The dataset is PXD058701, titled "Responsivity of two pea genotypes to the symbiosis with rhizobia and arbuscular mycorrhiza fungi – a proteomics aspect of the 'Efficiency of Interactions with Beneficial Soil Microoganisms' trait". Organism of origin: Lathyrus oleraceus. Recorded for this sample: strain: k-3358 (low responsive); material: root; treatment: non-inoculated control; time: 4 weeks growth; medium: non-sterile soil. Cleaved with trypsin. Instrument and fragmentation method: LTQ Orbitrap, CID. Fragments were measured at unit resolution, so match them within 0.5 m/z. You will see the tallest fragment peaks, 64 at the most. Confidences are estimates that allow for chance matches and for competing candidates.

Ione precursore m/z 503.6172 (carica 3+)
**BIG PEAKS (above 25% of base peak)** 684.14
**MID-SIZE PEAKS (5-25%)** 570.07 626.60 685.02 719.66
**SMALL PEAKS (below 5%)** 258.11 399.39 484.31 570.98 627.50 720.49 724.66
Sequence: AADLLVEFFEKVK (99%)
Calculated mass: 1507.8286 Da
Error: +0.8 ppm
Cleavages seen: 5 of 12
Order taken from the database: V6-K13
Peak assignments: b3 at 258.11; b5 at 484.31; y9 2+ at 570.07; y10 2+ at 626.60; y11 2+ at 684.14; y12 2+ at 719.66